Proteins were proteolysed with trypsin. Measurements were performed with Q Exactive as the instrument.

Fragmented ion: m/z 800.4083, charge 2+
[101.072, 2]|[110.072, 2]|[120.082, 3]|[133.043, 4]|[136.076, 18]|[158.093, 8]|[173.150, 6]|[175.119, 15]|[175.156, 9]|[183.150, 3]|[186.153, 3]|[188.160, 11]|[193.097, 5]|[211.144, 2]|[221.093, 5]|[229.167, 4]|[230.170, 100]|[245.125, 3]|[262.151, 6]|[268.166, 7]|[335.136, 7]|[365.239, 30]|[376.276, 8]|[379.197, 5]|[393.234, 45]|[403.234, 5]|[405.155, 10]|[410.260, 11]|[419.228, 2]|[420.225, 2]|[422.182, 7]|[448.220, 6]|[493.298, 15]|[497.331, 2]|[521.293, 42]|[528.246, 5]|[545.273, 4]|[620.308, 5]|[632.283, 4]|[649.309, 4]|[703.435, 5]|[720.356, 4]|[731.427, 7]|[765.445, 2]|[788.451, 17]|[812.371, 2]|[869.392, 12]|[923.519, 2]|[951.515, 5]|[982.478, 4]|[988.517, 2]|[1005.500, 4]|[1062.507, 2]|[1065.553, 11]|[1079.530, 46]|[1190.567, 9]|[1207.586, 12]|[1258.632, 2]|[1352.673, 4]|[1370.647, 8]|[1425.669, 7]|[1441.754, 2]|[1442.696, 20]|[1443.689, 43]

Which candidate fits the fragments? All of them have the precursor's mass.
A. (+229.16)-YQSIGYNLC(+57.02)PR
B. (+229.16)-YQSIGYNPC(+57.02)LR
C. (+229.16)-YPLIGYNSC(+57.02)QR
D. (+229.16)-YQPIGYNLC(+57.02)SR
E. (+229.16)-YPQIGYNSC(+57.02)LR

The answer is D.

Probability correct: 99%
Explained peaks: 230.170 is tag ion, 1079.530 is y(9)+, 393.234 is b(1)+, 521.293 is b(2)+, 365.239 is a(1)+, 136.076 is Imm-Y, 788.451 is b(5)+, 175.119 is y(1)+, 493.298 is a(2)+, 1207.586 is y(10)+, 869.392 is y(7)+, 1065.553 is b(7)+, 405.155 is y(3)-NH3+, 1190.567 is y(10)-NH3+, 158.093 is y(1)-NH3+, 268.166 is int PIG, 422.182 is y(3)+, 731.427 is b(4)+, 335.136 is int GYN, 262.151 is y(2)+, 448.220 is int IGYN, 703.435 is a(4)+, 193.097 is int GY-CO, 221.093 is int GY, 951.515 is b(6)+, 133.043 is Imm-C(cam), 545.273 is int PIGYN, 982.478 is y(8)+, 632.283 is y(5)-NH3+, 649.309 is y(5)+, 245.125 is y(2)-NH3+, 183.150 is int PI-CO, 101.072 is Imm-Q, 1062.507 is y(9)-NH3+, 923.519 is a(6)+, 211.144 is int PI, 812.371 is y(6)+